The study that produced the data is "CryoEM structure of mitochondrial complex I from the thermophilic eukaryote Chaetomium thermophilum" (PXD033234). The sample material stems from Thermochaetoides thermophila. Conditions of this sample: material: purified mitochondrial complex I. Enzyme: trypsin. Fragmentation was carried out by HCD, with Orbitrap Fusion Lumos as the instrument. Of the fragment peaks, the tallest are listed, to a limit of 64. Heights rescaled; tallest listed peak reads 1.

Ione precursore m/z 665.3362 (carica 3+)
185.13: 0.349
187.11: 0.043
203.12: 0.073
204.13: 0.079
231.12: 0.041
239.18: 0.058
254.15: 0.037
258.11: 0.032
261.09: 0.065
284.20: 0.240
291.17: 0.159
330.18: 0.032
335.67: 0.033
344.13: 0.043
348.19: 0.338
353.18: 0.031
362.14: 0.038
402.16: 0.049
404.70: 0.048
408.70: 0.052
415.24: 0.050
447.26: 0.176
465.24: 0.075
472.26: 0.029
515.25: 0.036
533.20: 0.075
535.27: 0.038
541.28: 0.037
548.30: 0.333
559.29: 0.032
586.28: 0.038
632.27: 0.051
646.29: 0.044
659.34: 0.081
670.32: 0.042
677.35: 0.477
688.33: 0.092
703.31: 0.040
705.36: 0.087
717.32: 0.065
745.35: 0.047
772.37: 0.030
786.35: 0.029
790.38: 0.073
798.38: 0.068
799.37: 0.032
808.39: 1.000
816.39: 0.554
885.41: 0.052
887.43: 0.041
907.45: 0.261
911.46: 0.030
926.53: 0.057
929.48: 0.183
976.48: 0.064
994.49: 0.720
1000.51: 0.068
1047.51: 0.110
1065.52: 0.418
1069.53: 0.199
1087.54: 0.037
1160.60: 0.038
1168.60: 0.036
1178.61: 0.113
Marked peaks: y2 +GK = 204.13, y3 +S = 291.17, y4 +G = 348.19, y5 +V = 447.26, y6 +T = 548.30, y7 +E = 677.35, y8 +M = 808.39, y8++ = 404.70, y9 +V = 907.45, y10 +S = 994.49, y11 +A = 1065.52, y12 +L = 1178.61, b2 +IA = 185.13, b3 +V = 284.20, b4 +M = 415.24, b5 +G = 472.26, b6 +S = 559.29, b7 +E = 688.33, b8 +Q = 816.39, b9 +L = 929.48, b10 +A = 1000.51, b11 +S = 1087.54, y2-NH3 = 187.11, y4-H2O = 330.18, y10-H2O = 976.48, y11-H2O = 1047.51, y12-H2O = 1160.60, b6-H2O = 541.28, b7-H2O = 670.32, b8-H2O = 798.38, b9-H2O = 911.46, b11-H2O = 1069.53, b12-H2O = 1168.60, precursor-H2O+++ = 659.34, int. VM-CO = 203.12, int. VM = 231.12, int. EQ = 258.11, int. ME = 261.09, int. MET-H2O = 344.13, int. MET = 362.14, int. GSEQ = 402.16
What it could be:
1. IAVMGSEQLASVMETVGSGK	99%
Modifications: none
Elemental formula: C83H144N22O30S2
Bonds covered: 17 of 19
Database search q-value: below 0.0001
Organism: Chaetomium thermophilum
Observed mass: 1992.987 Da
Stretches of unproven order: I1-A2, G19-K20